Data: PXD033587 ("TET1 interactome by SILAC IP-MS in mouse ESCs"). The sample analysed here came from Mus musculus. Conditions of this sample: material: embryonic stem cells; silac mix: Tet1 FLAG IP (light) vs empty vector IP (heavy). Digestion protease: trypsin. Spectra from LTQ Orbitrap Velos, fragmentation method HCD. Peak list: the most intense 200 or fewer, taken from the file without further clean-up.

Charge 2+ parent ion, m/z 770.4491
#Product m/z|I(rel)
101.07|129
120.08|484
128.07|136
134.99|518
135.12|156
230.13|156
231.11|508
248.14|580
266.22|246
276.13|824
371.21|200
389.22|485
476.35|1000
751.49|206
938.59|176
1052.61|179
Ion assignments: 266.22: y2 +LK[Label:13C(6)], 476.35: y4 +PI, 751.49: y6 +FQ, 1052.61: y9 +DSV, 276.13: b2 +QF, 389.22: b3 +L, 135.12: y1-H2O, 371.21: b3-H2O, 101.07: a1, 248.14: a2, 120.08: immonium F
Peptide candidates:
#1 QFLVDSVFQPILK[Label:13C(6)]	99%
Calculated monoisotopic mass: 1538.8804 Da; Intensity explained: 75%; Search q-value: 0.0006; Organism: Mus musculus; Precursor neutral mass: 1538.884 Da